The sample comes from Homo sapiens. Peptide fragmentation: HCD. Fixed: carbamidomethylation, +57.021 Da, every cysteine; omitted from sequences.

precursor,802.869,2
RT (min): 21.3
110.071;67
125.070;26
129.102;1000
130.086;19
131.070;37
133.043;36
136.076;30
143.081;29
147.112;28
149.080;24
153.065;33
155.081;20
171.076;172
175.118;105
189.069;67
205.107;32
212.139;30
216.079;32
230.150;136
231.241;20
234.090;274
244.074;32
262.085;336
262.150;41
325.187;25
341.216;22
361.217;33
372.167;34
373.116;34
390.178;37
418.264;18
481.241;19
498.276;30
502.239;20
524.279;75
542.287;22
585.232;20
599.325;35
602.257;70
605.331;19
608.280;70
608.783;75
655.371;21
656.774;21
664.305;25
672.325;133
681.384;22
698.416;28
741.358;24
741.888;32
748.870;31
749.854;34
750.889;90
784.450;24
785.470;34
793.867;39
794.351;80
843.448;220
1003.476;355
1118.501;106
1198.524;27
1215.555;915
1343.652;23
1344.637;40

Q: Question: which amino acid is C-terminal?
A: Arginine, i.e. R.

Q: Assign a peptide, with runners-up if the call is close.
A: CTKPDCPFTHVSR
Confidence: 0.99
Not ruled out: none close

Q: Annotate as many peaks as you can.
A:
- 175.12: y1
- 262.15: y2
- 361.22: y3
- 498.28: y4
- 599.33: y5
- 843.45: y7
- 1003.48: y8
- 502.24: y8++
- 1118.50: y9
- 1215.56: y10
- 608.28: y10++
- 1343.65: y11
- 672.33: y11++
- 262.09: b2
- 390.18: b3
- 602.26: b5
- 1198.52: y10-NH3
- 244.07: b2-H2O
- 372.17: b3-H2O
- 585.23: b5-NH3
- 133.04: a1
- 234.09: a2
- 793.87: precursor-H2O++
- 794.35: precursor-NH3++
- 212.14: internal TK-H2O
- 230.15: internal TK
- 373.12: internal PDC
- 110.07: Imm-H
- 608.78: y10++ isotope

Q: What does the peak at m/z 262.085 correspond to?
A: The ion at m/z 262.085 is b2, corresponding to the first 2 residues (CT), charge 1+.

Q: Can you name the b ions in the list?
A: b2, b3 and b5.

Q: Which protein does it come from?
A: Zinc finger CCCH domain-containing protein 14 (ZC3H14, Q6PJT7), residues 647 to 659.

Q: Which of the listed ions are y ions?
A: y1, y2, y3, y4, y5, y7, y8, y9, y10 and y11.